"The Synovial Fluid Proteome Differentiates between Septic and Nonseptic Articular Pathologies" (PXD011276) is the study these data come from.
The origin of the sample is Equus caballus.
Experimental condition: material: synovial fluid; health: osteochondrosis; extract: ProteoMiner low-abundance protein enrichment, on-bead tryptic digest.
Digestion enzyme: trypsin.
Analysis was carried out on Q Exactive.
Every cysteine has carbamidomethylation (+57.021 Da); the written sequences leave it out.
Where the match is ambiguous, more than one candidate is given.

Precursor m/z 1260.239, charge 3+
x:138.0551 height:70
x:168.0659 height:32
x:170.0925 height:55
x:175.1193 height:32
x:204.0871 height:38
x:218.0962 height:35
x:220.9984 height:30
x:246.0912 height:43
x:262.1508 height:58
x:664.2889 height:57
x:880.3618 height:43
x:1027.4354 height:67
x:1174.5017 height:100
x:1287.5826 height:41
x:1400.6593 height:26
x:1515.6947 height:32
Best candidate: NMGEFCGTQRPTDLDISGNAVDLLFFTDESGESR
Reliability: 90%
Other contenders: none in contention
Mods: only the fixed ones; Formula: C159H244N44O59S2; Monoisotopic mass: 3777.6887 Da; Matched intensity: 70%; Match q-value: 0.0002
Ion assignments: {"y1": 175.1193, "y2": 262.1508, "y6": 664.2889, "y8": 880.3618, "y9": 1027.4354, "y10": 1174.5017, "y11": 1287.5826, "y12": 1400.6593, "y13": 1515.6947, "b2": 246.0912, "a2": 218.0962}